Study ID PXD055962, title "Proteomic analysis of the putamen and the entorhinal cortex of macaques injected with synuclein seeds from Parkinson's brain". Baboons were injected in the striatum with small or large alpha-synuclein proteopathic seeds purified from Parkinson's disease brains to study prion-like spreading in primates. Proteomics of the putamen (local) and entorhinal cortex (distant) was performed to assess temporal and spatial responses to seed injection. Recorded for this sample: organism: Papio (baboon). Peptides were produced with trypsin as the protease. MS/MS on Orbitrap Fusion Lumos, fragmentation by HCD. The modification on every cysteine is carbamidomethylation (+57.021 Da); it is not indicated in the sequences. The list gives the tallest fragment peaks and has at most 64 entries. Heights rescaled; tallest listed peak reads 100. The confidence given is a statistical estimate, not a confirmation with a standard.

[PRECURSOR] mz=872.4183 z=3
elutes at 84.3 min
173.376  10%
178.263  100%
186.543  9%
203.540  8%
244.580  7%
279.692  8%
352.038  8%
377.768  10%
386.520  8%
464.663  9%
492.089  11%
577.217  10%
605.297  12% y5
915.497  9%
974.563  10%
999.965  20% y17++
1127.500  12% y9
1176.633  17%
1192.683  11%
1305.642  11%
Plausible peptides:
#1 SLPFATPPGPTQFFYTEEPEGFR | 0.60